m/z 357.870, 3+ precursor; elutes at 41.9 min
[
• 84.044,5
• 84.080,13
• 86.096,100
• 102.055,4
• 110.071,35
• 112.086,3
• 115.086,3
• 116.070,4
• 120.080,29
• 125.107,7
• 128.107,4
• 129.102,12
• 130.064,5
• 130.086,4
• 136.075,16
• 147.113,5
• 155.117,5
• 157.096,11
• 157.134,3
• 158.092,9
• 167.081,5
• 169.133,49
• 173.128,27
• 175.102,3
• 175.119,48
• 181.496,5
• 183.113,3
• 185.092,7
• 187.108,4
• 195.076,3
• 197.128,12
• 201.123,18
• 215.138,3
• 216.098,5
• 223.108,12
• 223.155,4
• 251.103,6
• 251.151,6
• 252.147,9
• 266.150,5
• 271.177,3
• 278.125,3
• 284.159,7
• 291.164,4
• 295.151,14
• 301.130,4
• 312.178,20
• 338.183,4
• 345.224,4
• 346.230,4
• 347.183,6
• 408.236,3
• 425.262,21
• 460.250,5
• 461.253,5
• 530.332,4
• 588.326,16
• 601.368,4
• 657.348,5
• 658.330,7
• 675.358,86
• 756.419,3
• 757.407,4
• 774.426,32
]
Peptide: LSPVSYLHR
Reliability: 99%
Alternative assignments: none
Modifications: none | Chemical formula: C49H78N14O13 | Share of listed intensity explained: 78% | Protein match: Uncharacterized protein (TGME49_239400, A0A125YXW8) | Order not shown by the fragments: L1-S2
Fragment annotation: 86.096 -> imm(L/I), 110.071 -> imm(H), 112.086 -> imm(R-NH3), 136.075 -> imm(Y), 157.096 -> internal SP-CO, 158.092 -> y1-NH3, 167.081 -> internal SP-H2O, 169.133 -> internal PV-CO, 173.128 -> a2, 175.119 -> y1, 183.113 -> b2-H2O, 185.092 -> internal SP, 187.108 -> internal VS, 197.128 -> internal PV, 201.123 -> b2, 223.108 -> internal SY-CO, 223.155 -> internal LH-CO, 251.103 -> internal SY, 251.151 -> internal LH, 266.150 -> internal SPV-H2O, 284.159 -> internal SPV, 291.164 -> y7 3+, 295.151 -> y2-NH3, 312.178 -> y2, 338.183 -> y5 2+, 408.236 -> y3-NH3, 425.262 -> y3, 588.326 -> y4, 657.348 -> y5-H2O, 658.330 -> y5-NH3, 675.358 -> y5, 756.419 -> y6-H2O, 757.407 -> y6-NH3, 774.426 -> y6

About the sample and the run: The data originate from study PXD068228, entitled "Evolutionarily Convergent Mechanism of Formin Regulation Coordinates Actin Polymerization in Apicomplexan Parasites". Sample source (organism): Toxoplasma gondii ME49. Conditions of this sample: strain: ME49; extract: in-gel tryptic digest. The protease used was trypsin. Acquired on Orbitrap Eclipse.